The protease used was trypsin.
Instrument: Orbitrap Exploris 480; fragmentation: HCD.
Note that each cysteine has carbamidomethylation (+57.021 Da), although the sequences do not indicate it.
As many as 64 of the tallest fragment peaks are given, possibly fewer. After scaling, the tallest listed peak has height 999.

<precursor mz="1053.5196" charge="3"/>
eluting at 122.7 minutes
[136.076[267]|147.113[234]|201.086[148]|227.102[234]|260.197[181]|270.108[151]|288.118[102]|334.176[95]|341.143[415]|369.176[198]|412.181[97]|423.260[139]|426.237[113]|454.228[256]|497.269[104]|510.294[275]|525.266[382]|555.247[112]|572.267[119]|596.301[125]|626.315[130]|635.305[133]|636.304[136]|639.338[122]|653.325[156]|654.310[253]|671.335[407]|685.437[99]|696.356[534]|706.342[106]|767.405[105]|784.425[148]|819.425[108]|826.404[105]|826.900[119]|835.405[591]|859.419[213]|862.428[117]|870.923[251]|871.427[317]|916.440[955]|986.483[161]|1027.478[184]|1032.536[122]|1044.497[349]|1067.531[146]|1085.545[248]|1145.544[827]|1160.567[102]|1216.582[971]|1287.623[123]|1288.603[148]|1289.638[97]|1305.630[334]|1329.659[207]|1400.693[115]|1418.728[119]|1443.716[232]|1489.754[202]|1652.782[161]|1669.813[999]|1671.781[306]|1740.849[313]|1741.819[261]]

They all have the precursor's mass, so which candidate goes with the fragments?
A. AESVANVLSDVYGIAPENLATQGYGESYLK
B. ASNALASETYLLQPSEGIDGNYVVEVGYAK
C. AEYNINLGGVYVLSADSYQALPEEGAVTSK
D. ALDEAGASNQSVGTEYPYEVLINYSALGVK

AESVANVLSDVYGIAPENLATQGYGESYLK, candidate A.

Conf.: confident, 99%
Fragment annotation: 147.113 [y1] | 260.197 [y2] | 423.260 [y3] | 510.294 [y4] | 639.338 [y5] | 696.356 [y6] | 859.419 [y7] | 916.440 [y8] | 1044.497 [y9] | 1145.544 [y10] | 1216.582 [y11] | 1329.659 [y12] | 1443.716 [y13] | 1669.813 [y15] | 835.405 [y15^2] | 1740.849 [y16] | 870.923 [y16^2] | 201.086 [b2] | 288.118 [b3] | 572.267 [b6] | 671.335 [b7] | 784.425 [b8] | 986.483 [b10] | 1085.545 [b11] | 1305.630 [b13] | 1418.728 [b14] | 1489.754 [b15] | 1027.478 [y9-NH3] | 1652.782 [y15-NH3] | 826.404 [y15-H2O^2] | 826.900 [y15-NH3^2] | 270.108 [b3-H2O] | 369.176 [b4-H2O] | 555.247 [b6-NH3] | 653.325 [b7-H2O] | 654.310 [b7-NH3] | 1067.531 [b11-H2O] | 1287.623 [b13-H2O] | 1288.603 [b13-NH3] | 1400.693 [b14-H2O] | 227.102 [internal-PE] | 334.176 [internal-YGI] | 341.143 [internal-PEN] | 412.181 [internal-APEN] | 454.228 [internal-PENL] | 525.266 [internal-PENLA] | 626.315 [internal-PENLAT] | 136.076 [Imm-Y] | 871.427 [y16^2 M+1]